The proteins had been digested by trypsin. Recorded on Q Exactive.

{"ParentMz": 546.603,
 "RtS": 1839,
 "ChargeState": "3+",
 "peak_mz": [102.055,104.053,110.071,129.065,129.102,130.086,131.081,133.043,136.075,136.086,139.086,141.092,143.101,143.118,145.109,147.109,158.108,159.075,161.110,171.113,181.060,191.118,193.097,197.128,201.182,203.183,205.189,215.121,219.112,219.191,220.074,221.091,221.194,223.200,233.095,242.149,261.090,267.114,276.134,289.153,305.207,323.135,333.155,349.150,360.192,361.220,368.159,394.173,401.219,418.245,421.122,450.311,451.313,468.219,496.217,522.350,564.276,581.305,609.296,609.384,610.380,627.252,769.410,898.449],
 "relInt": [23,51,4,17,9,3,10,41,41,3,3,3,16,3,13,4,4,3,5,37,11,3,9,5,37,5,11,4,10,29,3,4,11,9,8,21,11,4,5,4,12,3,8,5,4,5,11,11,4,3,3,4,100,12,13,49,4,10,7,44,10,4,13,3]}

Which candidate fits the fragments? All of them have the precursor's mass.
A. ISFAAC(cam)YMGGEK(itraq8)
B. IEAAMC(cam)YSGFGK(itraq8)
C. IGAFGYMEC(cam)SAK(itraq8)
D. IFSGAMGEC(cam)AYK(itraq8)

C: IGAFGYMEC(cam)SAK(itraq8). The number of matched b and y ions is 1 for A, 1 for B, 8 for C and 1 for D.

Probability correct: 99%
Fragment matches: 102.055 (E immonium); 104.053 (M immonium); 129.065 (internal GA); 131.081 (internal SA-CO); 133.043 (C(cam) immonium); 136.075 (Y immonium); 143.118 (a2); 159.075 (internal SA); 171.113 (b2); 191.118 (internal AF-CO); 193.097 (internal GY-CO); 219.112 (internal AF); 221.091 (internal GY); 233.095 (internal ME-CO); 242.149 (b3); 261.090 (internal ME); 305.207 (intact tag); 333.155 (internal GAFG); 368.159 (internal FGY); 451.313 (y1); 522.350 (y2); 581.305 (a6); 609.296 (b6); 609.384 (y3); 769.410 (y4); 898.449 (y5)